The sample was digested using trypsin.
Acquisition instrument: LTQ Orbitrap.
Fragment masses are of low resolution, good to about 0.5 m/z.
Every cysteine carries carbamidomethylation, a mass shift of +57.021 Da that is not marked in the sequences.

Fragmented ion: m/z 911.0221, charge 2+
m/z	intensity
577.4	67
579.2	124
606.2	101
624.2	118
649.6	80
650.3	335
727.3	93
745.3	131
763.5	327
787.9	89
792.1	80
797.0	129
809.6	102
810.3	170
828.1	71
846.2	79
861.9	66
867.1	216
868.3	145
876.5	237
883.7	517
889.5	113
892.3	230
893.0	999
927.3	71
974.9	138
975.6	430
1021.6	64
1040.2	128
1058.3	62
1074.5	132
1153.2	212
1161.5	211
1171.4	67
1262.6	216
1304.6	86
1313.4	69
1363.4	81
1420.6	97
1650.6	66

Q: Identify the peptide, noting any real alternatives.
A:
1. EVGDGTTSVVIIAAELLK[+6.0201] [near certain, 99%]

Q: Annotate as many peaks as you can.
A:
579.2  y5+
650.3  y6+
745.3  y7-H2O+
763.5  y7+
787.9  y16-H2O++
797.0  y16++
828.1  b9-H2O+
846.2  b9+
876.5  y8+
927.3  b10-H2O+
975.6  y9+
1040.2  b11-H2O+
1058.3  b11+
1074.5  y10+
1161.5  y11+
1171.4  b12+
1262.6  y12+
1313.4  b14+
1420.6  y14+
1650.6  b17-H2O+

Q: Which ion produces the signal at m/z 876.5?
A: The peak at m/z 876.5 belongs to y8+, i.e. the last 8 residues (IIAAELLK), charge 1+.